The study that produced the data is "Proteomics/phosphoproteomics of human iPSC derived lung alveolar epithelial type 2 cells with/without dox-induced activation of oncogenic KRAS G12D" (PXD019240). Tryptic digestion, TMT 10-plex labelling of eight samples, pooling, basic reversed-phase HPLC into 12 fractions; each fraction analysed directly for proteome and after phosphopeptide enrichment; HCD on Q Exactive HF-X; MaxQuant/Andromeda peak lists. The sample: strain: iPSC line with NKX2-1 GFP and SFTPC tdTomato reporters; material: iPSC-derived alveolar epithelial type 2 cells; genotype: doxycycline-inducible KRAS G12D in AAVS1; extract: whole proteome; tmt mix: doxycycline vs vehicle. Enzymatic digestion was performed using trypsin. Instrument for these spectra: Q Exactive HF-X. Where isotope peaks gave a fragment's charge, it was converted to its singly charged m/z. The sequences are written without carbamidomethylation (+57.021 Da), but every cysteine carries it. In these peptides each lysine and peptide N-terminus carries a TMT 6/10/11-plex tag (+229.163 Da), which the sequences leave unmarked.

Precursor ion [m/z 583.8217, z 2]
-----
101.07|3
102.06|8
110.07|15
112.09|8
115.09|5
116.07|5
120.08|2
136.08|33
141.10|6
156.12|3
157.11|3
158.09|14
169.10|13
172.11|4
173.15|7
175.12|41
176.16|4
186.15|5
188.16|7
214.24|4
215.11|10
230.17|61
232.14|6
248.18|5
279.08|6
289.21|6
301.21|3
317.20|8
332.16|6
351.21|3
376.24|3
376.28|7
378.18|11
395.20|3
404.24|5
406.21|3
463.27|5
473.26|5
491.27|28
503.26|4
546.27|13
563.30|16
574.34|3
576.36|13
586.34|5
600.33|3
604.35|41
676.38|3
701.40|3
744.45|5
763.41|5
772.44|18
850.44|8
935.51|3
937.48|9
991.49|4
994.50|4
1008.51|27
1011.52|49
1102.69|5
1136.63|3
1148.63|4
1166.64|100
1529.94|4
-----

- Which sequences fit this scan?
  SSSLPAYGR (99%)

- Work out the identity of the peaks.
  1166.64: precursor, 230.17: whole tag, 604.35: b4, 175.12: y1, 136.08: imm. Y, 491.27: b3, 772.44: b6, 563.30: y5, 158.09: y1-NH3, 546.27: y5-NH3, 169.10: internal PA, 576.36: a4, 378.18: y3-NH3, 215.11: y2-NH3, 112.09: imm. R-NH3, 317.20: b1, 850.44: y8, 332.16: internal PAY, 289.21: a1, 141.10: internal PA-CO, 232.14: y2, 463.27: a3, 744.45: a6, 404.24: b2, 473.26: b3-H2O, 763.41: y7, 586.34: b4-H2O, 676.38: y6, 701.40: b5, 395.20: y3, 376.24: a2, 157.11: y1-H2O, 935.51: b7

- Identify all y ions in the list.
  y1, y2, y3, y5, y6, y7 and y8.